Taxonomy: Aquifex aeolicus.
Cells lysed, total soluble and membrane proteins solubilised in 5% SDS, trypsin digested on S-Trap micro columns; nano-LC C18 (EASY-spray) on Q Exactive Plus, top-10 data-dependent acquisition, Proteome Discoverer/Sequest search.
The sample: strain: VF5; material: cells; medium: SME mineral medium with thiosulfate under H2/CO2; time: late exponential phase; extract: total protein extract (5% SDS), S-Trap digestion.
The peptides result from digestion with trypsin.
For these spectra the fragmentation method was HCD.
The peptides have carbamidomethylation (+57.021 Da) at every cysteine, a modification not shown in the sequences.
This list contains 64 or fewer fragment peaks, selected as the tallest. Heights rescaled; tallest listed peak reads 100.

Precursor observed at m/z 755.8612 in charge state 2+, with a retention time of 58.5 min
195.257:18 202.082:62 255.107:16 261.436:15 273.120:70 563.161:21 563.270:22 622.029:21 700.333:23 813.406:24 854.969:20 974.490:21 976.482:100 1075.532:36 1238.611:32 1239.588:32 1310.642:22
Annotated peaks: 563.270: y5; 700.333: y6; 813.406: y7; 976.482: y8; 1075.532: y9; 1238.611: y10; 202.082: b2; 273.120: b3; 255.107: b3-H2O
Match: NSAYVYLHTEGEK
Confidence: 99%
Modified residues: none
Chemical formula: C67H99N17O23
Monoisotopic mass: 1509.7100 Da
Precursor mass error: -1.4 ppm
Explained intensity: 69%
Backbone bonds with an ion: 7 of 12
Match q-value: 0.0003
Protein: Beta sliding clamp (dnaN, O67725)
Cleavage: one end was not made by the enzyme
Stretches of unproven order: N1-S2, T9-K13